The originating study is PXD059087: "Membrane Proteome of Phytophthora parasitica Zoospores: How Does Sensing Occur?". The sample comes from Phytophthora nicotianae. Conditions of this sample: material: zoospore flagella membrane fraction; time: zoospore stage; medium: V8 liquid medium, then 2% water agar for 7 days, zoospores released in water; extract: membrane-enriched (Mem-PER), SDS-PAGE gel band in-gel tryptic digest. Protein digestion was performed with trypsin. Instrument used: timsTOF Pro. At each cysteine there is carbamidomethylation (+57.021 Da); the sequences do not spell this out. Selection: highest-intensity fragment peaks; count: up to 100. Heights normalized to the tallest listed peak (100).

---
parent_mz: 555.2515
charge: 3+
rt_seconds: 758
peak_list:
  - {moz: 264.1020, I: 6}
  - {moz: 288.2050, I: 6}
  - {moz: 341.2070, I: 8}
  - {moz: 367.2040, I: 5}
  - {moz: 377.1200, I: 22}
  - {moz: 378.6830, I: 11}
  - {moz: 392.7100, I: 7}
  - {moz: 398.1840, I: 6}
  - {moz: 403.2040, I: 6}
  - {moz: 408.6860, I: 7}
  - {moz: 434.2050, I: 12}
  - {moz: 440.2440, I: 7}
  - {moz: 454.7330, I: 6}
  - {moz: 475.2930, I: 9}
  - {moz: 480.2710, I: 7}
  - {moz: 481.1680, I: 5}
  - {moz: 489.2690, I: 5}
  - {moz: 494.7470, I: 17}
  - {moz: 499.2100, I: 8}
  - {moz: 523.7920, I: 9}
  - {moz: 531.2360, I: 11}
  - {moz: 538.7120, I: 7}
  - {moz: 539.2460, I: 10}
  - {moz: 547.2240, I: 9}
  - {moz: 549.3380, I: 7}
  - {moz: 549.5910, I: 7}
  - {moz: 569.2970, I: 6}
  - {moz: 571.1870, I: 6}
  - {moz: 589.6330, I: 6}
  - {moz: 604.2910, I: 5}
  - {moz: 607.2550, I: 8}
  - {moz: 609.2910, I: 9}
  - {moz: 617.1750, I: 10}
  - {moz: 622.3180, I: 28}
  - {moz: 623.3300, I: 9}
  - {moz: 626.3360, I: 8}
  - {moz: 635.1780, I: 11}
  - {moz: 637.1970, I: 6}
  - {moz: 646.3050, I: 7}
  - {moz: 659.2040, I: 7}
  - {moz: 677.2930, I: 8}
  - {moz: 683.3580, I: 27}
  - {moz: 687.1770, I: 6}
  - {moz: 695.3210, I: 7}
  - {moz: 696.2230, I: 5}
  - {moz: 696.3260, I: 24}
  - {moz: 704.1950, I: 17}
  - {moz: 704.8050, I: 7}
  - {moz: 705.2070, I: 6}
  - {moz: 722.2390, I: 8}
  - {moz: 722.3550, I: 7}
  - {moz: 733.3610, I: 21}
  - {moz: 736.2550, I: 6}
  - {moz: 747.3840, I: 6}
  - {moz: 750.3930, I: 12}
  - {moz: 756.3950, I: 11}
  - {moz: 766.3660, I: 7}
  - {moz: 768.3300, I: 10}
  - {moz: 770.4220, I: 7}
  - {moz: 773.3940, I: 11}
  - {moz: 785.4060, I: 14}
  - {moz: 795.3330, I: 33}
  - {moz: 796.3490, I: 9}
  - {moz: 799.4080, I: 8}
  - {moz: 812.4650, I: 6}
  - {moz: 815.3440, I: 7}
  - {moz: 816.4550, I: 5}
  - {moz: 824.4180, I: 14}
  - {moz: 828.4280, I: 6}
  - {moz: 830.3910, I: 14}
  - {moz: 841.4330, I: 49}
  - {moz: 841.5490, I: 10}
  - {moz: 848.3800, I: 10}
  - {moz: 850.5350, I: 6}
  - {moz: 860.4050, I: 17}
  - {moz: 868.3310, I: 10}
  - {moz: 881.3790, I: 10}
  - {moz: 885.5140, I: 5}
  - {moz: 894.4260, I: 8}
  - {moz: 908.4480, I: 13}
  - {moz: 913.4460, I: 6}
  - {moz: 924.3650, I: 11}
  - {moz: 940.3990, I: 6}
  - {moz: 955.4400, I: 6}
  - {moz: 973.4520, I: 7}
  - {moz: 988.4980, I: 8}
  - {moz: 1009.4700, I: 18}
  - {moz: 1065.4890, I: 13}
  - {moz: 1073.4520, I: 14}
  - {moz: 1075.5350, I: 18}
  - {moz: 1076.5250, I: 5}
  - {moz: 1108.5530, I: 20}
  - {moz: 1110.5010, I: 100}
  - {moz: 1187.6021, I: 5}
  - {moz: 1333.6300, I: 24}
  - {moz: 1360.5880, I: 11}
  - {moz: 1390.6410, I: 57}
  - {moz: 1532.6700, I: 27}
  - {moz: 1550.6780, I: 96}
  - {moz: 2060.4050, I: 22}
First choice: ICGEESFGTGSNHIR
Chance of being right: 90%
Mods: only the fixed ones; Precursor error: -5.6 ppm; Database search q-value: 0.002; Peptide ends: one end was not made by the enzyme; Residues the ladder does not order: S11-H13, I14-R15
Annotated peaks: y2 = 288.21, y5 = 626.34, y6 = 683.36, y7 2+ = 392.71, y8 = 841.43, y9 = 988.50, y10 = 1075.54, y12 = 1333.63, y13 = 1390.64, y14 = 1550.68, y14-H2O = 1532.67